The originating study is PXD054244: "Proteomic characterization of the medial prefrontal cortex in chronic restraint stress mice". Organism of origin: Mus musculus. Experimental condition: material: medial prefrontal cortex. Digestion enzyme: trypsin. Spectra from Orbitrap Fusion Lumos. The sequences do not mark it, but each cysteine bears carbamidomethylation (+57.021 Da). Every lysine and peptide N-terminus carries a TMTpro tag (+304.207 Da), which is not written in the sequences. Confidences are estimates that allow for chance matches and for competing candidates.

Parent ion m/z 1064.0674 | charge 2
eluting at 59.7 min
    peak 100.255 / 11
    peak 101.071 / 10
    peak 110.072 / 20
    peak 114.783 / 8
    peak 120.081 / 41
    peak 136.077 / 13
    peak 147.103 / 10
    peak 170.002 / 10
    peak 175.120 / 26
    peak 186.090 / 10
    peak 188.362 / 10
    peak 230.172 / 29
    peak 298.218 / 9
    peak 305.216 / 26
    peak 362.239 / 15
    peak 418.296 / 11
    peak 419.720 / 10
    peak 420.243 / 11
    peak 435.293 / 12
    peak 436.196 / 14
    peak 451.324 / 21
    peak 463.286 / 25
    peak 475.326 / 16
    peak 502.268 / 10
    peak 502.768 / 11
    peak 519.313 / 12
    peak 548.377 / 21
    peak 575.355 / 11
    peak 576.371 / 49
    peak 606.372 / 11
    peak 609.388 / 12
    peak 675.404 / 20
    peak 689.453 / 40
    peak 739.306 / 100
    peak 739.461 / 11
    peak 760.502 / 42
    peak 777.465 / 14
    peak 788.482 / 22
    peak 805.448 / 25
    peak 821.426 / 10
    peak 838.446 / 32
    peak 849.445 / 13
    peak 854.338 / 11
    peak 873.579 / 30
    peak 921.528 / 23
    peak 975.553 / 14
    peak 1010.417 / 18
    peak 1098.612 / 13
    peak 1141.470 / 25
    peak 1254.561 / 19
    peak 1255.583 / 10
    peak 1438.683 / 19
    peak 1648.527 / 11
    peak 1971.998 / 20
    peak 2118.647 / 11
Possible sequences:
  GTLIALLMGVDSSETCR: 99%
Modified residues: only the fixed ones
Molecular formula: C83[13C]7H156N22[15N]2O30S2
Calculated mass: 2126.1036 Da
Precursor error: +7.8 ppm
Intensity explained: 46%
Bonds covered: 12 of 16
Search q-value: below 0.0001
Protein: BAG family molecular chaperone regulator 5 (Bag5, Q8CI32)
Species: Mus musculus
Precursor neutral mass: 2126.120 Da
Fragment assignments:
y1	175.12
intact tag	305.22
b1	362.24
a2	435.29
y3	436.20
b2	463.29
a3	548.38
b3	576.37
b4	689.45
y6	739.31
b5	760.50
y7	854.34
b6	873.58
y9	1010.42
y10	1141.47
y11	1254.56
y13	1438.68